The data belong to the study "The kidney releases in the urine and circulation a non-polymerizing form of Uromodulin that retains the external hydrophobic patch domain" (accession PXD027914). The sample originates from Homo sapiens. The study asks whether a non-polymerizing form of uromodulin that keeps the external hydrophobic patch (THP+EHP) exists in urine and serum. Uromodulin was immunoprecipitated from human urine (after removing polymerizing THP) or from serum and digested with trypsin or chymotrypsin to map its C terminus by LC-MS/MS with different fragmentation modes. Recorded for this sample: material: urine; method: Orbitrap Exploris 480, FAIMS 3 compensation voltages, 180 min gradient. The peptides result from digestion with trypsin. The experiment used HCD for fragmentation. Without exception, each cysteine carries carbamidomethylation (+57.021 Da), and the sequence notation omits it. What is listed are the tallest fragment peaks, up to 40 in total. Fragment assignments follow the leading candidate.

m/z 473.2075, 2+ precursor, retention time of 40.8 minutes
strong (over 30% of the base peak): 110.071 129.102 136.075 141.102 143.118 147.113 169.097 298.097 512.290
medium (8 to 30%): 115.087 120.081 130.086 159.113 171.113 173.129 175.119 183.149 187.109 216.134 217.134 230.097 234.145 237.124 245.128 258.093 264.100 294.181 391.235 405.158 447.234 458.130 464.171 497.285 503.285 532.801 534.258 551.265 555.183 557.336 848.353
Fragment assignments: [(147.113, "y_1"), (294.181, "y_2"), (391.235, "y_3"), (551.265, "y_4"), (848.353, "y_6"), (258.093, "b_2"), (555.183, "b_4"), (129.102, "y_1-H2O"), (130.086, "y_1-NH3"), (230.097, "a_2"), (405.158, "int. CPF"), (458.130, "int. CHC"), (110.071, "imm H"), (120.081, "imm F")]
Proposed sequence: PCHCPFK
ID confidence: secure, 99%
Formula: C41H60N12O10S2
Theoretical neutral mass: 944.3997 Da
Error: +0.8 ppm
Backbone bonds with an ion: 6 of 6
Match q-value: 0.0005
Source protein: Ganglioside GM2 activator (GM2A, P17900)
Location: 135-141
Taxon: Homo sapiens
Residues whose order the peaks leave open: none